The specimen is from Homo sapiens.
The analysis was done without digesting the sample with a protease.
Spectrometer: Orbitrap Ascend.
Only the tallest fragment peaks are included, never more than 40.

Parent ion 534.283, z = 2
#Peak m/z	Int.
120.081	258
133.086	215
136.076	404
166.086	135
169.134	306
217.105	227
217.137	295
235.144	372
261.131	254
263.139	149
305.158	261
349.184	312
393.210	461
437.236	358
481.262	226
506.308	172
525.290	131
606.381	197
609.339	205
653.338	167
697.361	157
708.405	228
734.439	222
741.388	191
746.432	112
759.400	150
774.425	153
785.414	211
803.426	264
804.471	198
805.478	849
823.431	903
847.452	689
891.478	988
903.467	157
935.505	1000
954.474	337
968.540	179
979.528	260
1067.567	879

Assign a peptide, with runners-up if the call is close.
#1 IMDVSLRSF [0.99]

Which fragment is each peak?
823.43	y7
954.47	y8
217.14	a2
120.08	Imm-F
708.41	y6
609.34	y5
166.09	y1

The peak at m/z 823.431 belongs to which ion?
The signal at m/z 823.431 is annotated y7: the last 7 residues (DVSLRSF), charge 1+.

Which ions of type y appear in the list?
y1, y5, y6, y7 and y8.

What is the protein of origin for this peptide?
Serine-protein kinase ATM (ATM, Q13315), residues 1483 to 1491.